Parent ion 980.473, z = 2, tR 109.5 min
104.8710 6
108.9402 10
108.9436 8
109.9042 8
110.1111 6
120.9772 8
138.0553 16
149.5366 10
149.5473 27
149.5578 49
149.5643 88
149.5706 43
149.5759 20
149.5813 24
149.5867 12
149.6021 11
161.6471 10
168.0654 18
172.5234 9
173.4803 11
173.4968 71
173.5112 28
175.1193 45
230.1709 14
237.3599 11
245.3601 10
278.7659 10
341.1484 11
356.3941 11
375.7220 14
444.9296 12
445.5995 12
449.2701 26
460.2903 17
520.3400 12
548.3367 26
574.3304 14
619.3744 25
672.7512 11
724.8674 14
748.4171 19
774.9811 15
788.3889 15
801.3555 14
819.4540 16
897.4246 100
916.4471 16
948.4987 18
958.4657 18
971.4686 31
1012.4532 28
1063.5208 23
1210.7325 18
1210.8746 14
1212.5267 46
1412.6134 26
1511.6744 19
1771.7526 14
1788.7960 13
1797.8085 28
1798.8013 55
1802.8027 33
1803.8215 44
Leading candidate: [TMTpro]-GSVAEAEDC[Carbamidomethyl]YNTALR
Confidence: very strong
Modifications: a TMTpro tag on the N-terminus and carbamidomethylation on C9
Elemental formula: C75[13C]7H131N21[15N]2O30S
Theoretical neutral mass: 1958.9328 Da
Share of listed intensity explained: 35%
Bond coverage: 10 of 14
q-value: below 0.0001
Observed mass: 1958.931 Da
Order taken from the database: G1-S2, C9-Y10, T12-L14
Peak labels: 897.42 = y_7, 1212.53 = y_10, 175.12 = y_1, 971.47 = parent-18^2, 1012.45 = y_8, 449.27 = b_2, 1412.61 = y_12, 548.34 = b_3, 619.37 = b_4, 1063.52 = b_8, 748.42 = b_5, 1511.67 = y_13, 948.50 = b_7, 460.29 = y_4, 819.45 = b_6, 574.33 = y_5, 520.34 = a_3

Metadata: Sample origin: Mus musculus. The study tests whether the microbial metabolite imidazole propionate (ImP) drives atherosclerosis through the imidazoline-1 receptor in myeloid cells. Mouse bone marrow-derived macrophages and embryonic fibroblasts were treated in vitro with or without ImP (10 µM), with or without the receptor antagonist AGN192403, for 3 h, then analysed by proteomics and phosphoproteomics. The peptides result from digestion with trypsin. Instrument: Orbitrap Fusion, HCD.